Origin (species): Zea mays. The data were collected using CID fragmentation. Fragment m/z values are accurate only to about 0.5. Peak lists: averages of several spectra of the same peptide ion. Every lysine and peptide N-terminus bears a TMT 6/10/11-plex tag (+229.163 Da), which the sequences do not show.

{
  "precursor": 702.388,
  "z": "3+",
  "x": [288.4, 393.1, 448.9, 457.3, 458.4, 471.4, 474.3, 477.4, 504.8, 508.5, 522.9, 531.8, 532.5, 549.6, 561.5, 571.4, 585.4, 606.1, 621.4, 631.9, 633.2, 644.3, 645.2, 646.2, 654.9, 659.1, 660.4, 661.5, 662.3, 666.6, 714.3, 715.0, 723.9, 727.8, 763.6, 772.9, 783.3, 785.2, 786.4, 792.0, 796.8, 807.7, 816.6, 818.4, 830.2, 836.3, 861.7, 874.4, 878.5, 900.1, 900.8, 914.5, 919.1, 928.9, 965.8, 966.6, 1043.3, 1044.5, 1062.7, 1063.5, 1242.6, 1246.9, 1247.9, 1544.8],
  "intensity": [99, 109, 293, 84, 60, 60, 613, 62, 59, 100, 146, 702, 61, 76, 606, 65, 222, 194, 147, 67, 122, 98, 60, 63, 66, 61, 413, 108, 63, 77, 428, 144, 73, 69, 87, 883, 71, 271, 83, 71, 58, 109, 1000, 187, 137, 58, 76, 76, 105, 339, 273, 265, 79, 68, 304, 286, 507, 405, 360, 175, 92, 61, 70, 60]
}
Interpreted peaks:
288.4,y(2) +IR
474.3,y(3) +W
561.5,y(4) +S
660.4,y(5) +V
818.4,y(7) +SA
1062.7,y(9) +PF
531.8,y(9)++
585.4,b(3) +ILE
914.5,b(6) +VTE
1043.3,b(7) +E
644.3,b(9)++ +PF
1544.8,b(12) +SAV
772.9,b(12)++
816.6,b(13)++ +S
457.3,y(3)-NH3
807.7,b(13)-H2O++
900.8,b(14)-H2O++
714.3,b(11)-H2O++ or y(6)-NH3
965.8,y(8) or b(15)++
661.5,y(5) M+1
1063.5,y(9) M+1
Possible sequences:
#1 ILEVTEEPFSAVSWIR (confidence 99%)
PTMs: only the fixed ones; Molecular formula: C95[13C]4H154N21[15N]O28; Theoretical neutral mass: 2104.1407 Da; Intensity explained: 61%; Residues whose order the peaks leave open: I1-E3, V4-E6, P8-F9, S10-A11, I15-R16